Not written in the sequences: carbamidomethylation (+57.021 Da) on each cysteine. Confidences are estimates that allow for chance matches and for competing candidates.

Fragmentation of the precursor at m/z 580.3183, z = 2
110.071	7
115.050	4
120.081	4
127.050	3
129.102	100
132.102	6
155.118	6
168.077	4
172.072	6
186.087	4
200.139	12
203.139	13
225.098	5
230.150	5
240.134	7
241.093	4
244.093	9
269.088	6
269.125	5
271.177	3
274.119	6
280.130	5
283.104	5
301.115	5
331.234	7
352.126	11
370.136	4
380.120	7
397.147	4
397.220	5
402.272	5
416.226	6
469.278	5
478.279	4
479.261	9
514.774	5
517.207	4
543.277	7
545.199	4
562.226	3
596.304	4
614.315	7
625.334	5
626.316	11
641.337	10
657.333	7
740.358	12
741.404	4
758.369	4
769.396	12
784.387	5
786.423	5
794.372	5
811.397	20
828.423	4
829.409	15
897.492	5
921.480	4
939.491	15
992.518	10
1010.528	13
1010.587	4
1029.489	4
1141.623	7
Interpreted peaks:
mz,ion
132.102,y1 +L
203.139,y2 +A
331.234,y3 +K
402.272,y4 +A
186.087,b2 +QG
758.369,b7
829.409,b8 +A
514.774,b10²⁺ +KA
168.077,b2-H2O
269.125,b3-H2O
397.220,b4-H2O
625.334,b6-H2O
626.316,b6-NH3
740.358,b7-H2O
811.397,b8-H2O
939.491,b9-H2O
1010.528,b10-H2O
271.177,int AKA
Possible sequences:
#1 QGTKVEDAKAL, 0.99
PTMs: none; Explained intensity: 29%; Cleavages seen: 5 of 10; Species: Caenorhabditis elegans; Observed mass: 1158.622 Da

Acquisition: In terms of species, the sample is from Caenorhabditis elegans. Recorded for this sample: strain: syp-4::ha(ie29); gfp::cosa-1(meIs8); genotype: HA-tagged SYP-4, GFP-tagged COSA-1; material: meiotic nuclei from germline; time: young adult (48 hours after L1); medium: peptone-enriched nematode growth medium with E. coli OP50; treatment: bait: anti-HA antibody (SYP-4::HA); extract: anti-HA immunoprecipitation, in-gel digestion. The protein sample was treated with chymotrypsin for digestion.